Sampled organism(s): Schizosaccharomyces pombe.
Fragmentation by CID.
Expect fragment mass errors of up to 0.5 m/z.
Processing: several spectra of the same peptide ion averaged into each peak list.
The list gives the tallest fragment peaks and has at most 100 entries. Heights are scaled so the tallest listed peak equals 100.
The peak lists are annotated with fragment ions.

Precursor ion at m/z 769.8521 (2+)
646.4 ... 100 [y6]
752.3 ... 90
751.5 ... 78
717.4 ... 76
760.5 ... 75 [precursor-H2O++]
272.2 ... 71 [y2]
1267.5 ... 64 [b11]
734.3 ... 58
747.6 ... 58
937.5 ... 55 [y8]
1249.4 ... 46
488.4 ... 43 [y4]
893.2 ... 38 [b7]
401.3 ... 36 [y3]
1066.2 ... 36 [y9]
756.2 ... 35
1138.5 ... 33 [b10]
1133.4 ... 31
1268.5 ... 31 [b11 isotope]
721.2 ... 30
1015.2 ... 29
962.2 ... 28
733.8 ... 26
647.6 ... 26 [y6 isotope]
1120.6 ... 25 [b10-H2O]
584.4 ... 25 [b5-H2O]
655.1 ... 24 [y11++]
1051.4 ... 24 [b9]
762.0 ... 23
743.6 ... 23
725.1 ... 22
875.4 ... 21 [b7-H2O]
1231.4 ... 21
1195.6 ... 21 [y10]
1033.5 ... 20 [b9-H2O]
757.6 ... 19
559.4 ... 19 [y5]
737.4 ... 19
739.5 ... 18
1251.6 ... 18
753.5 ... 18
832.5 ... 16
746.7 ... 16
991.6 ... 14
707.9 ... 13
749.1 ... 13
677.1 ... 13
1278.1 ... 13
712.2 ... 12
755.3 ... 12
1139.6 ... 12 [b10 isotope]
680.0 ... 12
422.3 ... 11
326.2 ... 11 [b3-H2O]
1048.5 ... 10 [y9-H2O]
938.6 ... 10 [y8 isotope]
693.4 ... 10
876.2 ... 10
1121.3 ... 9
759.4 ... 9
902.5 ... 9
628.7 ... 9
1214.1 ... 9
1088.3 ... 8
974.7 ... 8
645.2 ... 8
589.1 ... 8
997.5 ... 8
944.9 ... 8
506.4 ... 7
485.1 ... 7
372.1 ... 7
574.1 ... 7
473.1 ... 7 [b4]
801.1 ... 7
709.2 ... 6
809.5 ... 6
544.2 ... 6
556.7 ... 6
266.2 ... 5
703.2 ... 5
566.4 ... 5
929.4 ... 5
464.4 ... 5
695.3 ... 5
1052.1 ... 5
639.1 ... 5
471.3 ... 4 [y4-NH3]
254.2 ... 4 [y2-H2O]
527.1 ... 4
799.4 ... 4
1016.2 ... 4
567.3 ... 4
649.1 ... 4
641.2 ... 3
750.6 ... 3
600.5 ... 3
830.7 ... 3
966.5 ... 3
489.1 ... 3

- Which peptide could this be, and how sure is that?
  ETIEEYQSASEPR (99%)

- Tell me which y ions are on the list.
  y2, y3, y4, y5, y6, y8, y9, y10 and y11.

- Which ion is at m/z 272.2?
  The signal at m/z 272.2 corresponds to y2, namely the last 2 residues (PR), charge 1+.

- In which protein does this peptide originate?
  Pre-mRNA-splicing factor sap145 (sap145, Q9UUI3), residues 444 to 456.